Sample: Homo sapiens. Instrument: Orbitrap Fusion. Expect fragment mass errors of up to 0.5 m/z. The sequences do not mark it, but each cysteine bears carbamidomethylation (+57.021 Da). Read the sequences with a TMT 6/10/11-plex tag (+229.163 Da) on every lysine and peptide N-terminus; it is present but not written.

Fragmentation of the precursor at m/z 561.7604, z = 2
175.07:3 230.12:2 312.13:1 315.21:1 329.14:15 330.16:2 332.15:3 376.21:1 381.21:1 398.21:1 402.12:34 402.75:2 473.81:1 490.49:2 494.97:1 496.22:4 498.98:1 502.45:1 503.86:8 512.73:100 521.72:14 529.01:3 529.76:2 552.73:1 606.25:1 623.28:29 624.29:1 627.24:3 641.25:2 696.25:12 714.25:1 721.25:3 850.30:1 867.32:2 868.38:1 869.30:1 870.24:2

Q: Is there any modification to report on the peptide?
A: Yes. To be listed: phosphorylation on S5.

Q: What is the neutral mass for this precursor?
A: The m/z less the proton mass (1.00728), all multiplied by 2, is 1121.506 Da.

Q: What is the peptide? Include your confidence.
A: GDPQS(ph)PGR (prob. 0.99)

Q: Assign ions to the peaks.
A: y1 at 175.07 | y3 at 329.14 | y4-H3PO4 at 398.21 | b2 at 402.12 | y4 at 496.22 | p-H3PO4 2+ at 512.73 | y6-H3PO4 at 623.28 | b4 at 627.24 | b5-H3PO4 at 696.25 | y6 at 721.25 | b7-H3PO4 at 850.30

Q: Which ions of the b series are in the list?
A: b2 and b4.

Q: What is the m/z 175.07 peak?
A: The identity of the m/z 175.07 peak is y1: the last residue (R), charge 1+.